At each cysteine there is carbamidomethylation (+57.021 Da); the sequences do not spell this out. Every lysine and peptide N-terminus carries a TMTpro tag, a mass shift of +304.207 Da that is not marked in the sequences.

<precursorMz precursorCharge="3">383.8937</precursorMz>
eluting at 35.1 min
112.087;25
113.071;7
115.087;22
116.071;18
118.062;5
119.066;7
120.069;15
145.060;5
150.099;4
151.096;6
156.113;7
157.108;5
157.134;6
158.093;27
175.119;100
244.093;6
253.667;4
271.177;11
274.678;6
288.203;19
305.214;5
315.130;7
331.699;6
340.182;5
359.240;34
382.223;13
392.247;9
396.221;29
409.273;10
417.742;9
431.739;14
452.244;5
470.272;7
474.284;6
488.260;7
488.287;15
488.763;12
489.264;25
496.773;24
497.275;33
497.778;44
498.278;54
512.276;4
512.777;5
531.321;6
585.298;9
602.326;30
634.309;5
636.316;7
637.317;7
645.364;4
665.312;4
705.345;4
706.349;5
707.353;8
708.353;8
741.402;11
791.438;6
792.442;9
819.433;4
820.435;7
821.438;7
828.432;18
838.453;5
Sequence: SRNEAIR
Reliability: 0.50
Other candidates: SRNEALR 0.50
Mass alone cannot separate the I and L versions.
Neutral mass: 1148.659 Da
Fragment matches (first sequence): 175.12 -> y_1+, 288.20 -> y_2+, 359.24 -> y_3+, 488.29 -> y_4+, 602.33 -> y_5+, 392.25 -> b_1+, 274.68 -> b_2++, 331.70 -> b_3++, 791.44 -> b_4+, 396.22 -> b_4++, 431.74 -> b_5++, 157.11 -> y_1-H2O+, 158.09 -> y_1-NH3+, 271.18 -> y_2-NH3+, 470.27 -> y_4-H2O+, 585.30 -> y_5-NH3+, 741.40 -> y_6-NH3+, 531.32 -> b_2-NH3+, 645.36 -> b_3-NH3+, 244.09 -> int(NE), 315.13 -> int(NEA), 112.09 -> Imm-R-NH3, 305.21 -> tag ion

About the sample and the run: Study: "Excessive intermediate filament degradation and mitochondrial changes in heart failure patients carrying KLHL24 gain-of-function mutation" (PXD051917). The sample under study is from Homo sapiens. Peptides were produced with trypsin as the protease. The instrument was Orbitrap Exploris 480, and the fragmentation method was HCD.